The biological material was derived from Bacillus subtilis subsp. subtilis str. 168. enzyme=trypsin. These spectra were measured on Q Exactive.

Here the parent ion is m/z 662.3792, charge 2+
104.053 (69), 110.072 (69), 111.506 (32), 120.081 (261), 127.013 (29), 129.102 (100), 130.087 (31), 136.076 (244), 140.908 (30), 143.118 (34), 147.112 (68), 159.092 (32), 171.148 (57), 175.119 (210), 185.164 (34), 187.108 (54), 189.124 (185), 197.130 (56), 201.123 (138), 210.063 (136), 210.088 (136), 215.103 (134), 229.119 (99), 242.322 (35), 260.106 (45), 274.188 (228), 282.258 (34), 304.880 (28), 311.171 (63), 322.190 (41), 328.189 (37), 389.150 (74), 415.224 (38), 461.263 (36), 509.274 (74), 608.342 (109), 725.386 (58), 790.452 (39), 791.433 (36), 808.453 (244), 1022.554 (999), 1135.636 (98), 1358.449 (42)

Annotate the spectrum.
| m/z | ion |
|---|---|
| 189.124 | y2 |
| 197.130 | b2 |
| 509.274 | b5 |
| 608.342 | b6 |
| 808.453 | b8 |
| 1022.554 | b10 |
| 1135.636 | b11 |
| 790.452 | b8-H2O |
| 791.433 | b8-NH3 |
| 187.108 | VS internal |
| 201.123 | SL internal |
| 215.103 | VD internal |
| 229.119 | DL internal |
| 311.171 | PNV internal |
| 328.189 | LVD internal |

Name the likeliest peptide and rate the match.
VPTPNVSLVDLVA
Reliability: 0.99

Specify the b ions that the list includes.
b2, b5, b6, b8, b10 and b11.